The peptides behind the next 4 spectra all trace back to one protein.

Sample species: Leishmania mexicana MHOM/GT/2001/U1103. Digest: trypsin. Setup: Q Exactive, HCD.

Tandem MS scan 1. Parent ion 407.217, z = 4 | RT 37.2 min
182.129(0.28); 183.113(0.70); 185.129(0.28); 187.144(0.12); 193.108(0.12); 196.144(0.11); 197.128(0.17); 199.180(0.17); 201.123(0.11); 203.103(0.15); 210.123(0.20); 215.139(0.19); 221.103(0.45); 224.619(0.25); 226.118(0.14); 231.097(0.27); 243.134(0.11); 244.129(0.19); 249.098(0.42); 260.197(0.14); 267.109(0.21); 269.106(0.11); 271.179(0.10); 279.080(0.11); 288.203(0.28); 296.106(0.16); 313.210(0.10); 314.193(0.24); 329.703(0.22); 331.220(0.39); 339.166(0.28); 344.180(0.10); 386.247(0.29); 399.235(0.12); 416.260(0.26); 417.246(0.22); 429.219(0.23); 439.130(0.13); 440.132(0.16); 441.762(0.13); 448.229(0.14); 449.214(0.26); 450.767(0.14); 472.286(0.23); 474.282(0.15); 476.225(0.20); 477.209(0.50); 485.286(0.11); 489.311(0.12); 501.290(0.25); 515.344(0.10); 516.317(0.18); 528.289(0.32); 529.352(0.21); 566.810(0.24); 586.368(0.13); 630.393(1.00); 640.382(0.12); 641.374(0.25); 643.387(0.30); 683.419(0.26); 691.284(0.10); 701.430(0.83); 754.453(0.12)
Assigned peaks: [(331.220, "y2+"), (329.703, "y5++"), (386.247, "y6++"), (450.767, "y7++"), (501.290, "y8++"), (566.810, "y9++"), (313.210, "y2-H2O+"), (314.193, "y2-NH3+"), (429.219, "y3-NH3+"), (528.289, "y4-NH3+"), (640.382, "y5-H2O+"), (641.374, "y5-NH3+"), (754.453, "y6-NH3+"), (441.762, "y7-H2O++"), (210.123, "b2-H2O+"), (339.166, "b3-H2O+"), (476.225, "b4-H2O+"), (477.209, "b4-NH3+"), (344.180, "TEL internal")]
Putative IDs:
1. QVEHMTELLVDRR [confident, 99%]

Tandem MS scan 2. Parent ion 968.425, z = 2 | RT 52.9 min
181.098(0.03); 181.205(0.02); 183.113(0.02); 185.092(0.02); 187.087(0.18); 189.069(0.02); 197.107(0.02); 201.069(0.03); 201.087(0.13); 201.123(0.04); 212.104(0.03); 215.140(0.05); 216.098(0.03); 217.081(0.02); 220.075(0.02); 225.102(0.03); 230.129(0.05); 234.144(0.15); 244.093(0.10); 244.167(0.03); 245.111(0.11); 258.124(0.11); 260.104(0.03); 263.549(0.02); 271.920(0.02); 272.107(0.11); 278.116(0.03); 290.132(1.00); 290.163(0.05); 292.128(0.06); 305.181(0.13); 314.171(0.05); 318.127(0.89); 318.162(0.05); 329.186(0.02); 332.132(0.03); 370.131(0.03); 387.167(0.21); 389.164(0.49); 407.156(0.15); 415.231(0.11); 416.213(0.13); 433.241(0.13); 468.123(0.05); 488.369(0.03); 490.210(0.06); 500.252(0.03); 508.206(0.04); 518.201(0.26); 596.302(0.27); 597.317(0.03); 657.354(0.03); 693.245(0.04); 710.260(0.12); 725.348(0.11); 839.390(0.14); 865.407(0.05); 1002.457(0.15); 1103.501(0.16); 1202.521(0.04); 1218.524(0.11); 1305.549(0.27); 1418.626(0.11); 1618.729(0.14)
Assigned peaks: [(234.144, "y2+"), (305.181, "y3+"), (433.241, "y4+"), (596.302, "y5+"), (725.348, "y6+"), (839.390, "y7+"), (1002.457, "y8+"), (1103.501, "y9+"), (1218.524, "y10+"), (1305.549, "y11+"), (1418.626, "y12+"), (1618.729, "y14+"), (318.127, "b2+"), (389.164, "b3+"), (518.201, "b4+"), (415.231, "y4-H2O+"), (416.213, "y4-NH3+"), (290.132, "a2+"), (490.210, "a4+"), (183.113, "IS-H2O internal"), (201.087, "AE internal"), (201.123, "IS internal"), (216.098, "NE-CO internal"), (217.081, "DT internal"), (230.129, "WA-CO internal"), (244.093, "NE internal"), (258.124, "WA internal"), (292.128, "YQ internal"), (314.171, "AEI internal"), (387.167, "WAE internal"), (407.156, "YNE internal"), (500.252, "WAEI internal"), (508.206, "TYNE internal")]
Putative IDs:
1. MWAEISDTYNEYQASK [confident, 99%]

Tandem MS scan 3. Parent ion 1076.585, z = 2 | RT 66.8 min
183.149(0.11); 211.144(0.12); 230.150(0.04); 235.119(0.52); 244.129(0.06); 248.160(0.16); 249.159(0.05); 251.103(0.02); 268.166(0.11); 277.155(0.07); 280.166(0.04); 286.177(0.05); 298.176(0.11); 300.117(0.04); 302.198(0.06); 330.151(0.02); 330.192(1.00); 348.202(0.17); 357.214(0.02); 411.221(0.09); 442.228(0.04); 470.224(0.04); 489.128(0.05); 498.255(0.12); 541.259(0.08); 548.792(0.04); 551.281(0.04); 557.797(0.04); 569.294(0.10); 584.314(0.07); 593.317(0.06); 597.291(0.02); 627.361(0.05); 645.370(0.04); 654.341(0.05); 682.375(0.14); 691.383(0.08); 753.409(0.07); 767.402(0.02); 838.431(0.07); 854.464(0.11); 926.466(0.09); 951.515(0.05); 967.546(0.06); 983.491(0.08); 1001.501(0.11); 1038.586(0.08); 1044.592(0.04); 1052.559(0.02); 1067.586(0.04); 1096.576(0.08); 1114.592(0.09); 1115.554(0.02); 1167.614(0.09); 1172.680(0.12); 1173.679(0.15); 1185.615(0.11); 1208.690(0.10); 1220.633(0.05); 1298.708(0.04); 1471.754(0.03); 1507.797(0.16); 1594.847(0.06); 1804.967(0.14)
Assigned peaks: [(248.160, "y2+"), (411.221, "y3+"), (498.255, "y4+"), (569.294, "y5+"), (682.375, "y6+"), (753.409, "y7+"), (854.464, "y8+"), (967.546, "y9+"), (1038.586, "y10+"), (1208.690, "y12+"), (1507.797, "y15+"), (1594.847, "y16+"), (1804.967, "y18+"), (235.119, "b2+"), (348.202, "b3+"), (645.370, "b6+"), (1001.501, "b10+"), (1114.592, "b11+"), (557.797, "b11++"), (1185.615, "b12+"), (593.317, "b12++"), (1298.708, "b13+"), (230.150, "y2-H2O+"), (551.281, "y5-H2O+"), (330.192, "b3-H2O+"), (627.361, "b6-H2O+"), (926.466, "b9-H2O+"), (983.491, "b10-H2O+"), (1096.576, "b11-H2O+"), (548.792, "b11-H2O++"), (1167.614, "b12-H2O+"), (584.314, "b12-H2O++"), (691.383, "b14-H2O++"), (1067.586, "precursor-H2O++"), (183.149, "PL-CO internal"), (211.144, "PL internal"), (251.103, "SY internal"), (268.166, "AIT-H2O internal"), (280.166, "PLS-H2O internal"), (286.177, "AIT internal"), (298.176, "PLS internal"), (300.117, "PSD internal"), (357.214, "AITA internal"), (470.224, "PSDGI internal"), (541.259, "PSDGIA internal"), (597.291, "PLSPSD internal")]
Putative IDs:
1. HPLPLSPSDGIAITALASYTK [confident, 99%]

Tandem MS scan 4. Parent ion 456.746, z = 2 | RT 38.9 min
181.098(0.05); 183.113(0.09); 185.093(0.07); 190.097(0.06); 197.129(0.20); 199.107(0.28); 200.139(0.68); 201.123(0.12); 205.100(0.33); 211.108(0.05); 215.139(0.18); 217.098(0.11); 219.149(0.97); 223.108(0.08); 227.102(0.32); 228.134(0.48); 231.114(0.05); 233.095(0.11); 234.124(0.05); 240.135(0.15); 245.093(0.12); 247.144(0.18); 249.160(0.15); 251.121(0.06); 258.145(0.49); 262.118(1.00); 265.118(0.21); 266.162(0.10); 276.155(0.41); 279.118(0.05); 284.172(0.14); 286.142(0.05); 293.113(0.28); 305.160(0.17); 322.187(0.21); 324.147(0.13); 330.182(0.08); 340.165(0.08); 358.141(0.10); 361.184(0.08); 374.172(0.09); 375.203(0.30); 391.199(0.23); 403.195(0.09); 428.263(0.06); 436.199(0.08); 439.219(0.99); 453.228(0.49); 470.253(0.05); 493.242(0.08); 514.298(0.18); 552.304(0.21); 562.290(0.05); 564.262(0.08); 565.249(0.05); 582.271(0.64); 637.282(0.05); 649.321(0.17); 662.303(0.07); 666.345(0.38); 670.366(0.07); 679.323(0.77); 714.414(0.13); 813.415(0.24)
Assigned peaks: [(276.155, "y2+"), (439.219, "y3+"), (552.304, "y4+"), (666.345, "y5+"), (813.415, "y6+"), (247.144, "b2+"), (361.184, "b3+"), (258.145, "y2-H2O+"), (649.321, "y5-NH3+"), (219.149, "a2+"), (375.203, "FNI internal"), (391.199, "NIY internal")]
Putative IDs:
1. VFNIYEK [confident, 99%]

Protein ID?
Uncharacterized protein (LMXM_16_1550, E9AQW8).

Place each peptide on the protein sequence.
HPLPLSPSDGIAITALASYTK (243-263), VFNIYEK (435-441), QVEHMTELLVDRR (694-706), MWAEISDTYNEYQASK (1067-1082).

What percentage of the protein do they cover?
Coverage 5% (57/1235 residues).